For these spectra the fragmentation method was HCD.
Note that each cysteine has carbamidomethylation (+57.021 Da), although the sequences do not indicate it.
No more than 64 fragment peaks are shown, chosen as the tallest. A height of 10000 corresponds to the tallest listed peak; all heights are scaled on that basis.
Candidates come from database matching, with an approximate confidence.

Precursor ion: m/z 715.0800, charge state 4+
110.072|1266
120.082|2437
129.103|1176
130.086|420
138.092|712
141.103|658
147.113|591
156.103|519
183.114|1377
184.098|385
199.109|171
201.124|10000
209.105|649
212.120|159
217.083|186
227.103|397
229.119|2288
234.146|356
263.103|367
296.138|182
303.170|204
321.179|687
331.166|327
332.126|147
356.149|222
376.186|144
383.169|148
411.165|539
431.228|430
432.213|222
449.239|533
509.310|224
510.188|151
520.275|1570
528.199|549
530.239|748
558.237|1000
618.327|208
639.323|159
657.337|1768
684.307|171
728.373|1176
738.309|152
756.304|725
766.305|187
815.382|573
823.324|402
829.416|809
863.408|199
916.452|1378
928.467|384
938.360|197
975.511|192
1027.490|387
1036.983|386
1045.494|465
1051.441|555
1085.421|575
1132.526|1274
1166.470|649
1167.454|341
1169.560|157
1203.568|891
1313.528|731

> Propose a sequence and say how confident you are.
DLFDSAHPEEGDLDLASESTAHAQSSK
Estimated confidence: 99%
Close rivals: n/a

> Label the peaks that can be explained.
- 110.072: imm H
- 120.082: imm F
- 129.103: y1-H2O
- 130.086: y1-NH3
- 147.113: y1
- 199.109: PE-CO internal
- 201.124: a2
- 209.105: AH internal
- 217.083: SE internal
- 227.103: PE internal
- 229.119: b2
- 234.146: y2
- 263.103: FD internal
- 296.138: SAH internal
- 303.170: y3-H2O
- 321.179: y3
- 356.149: PEE internal
- 376.186: b3
- 411.165: DSAH internal
- 431.228: y4-H2O
- 432.213: y4-NH3
- 449.239: y4
- 520.275: y5
- 528.199: PEEGD internal
- 639.323: y6-H2O
- 657.337: y6
- 728.373: y7
- 829.416: y8
- 916.452: y9
- 1027.490: y10-H2O
- 1045.494: y10
- 1132.526: y11
- 1203.568: y12
- 1313.528: b12

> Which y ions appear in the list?
y1, y2, y3, y4, y5, y6, y7, y8, y9, y10, y11 and y12.

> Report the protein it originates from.
Scaffold attachment factor B1 (SAFB, Q15424), residues 259 to 285; the same sequence is also encoded elsewhere (other genes: 1).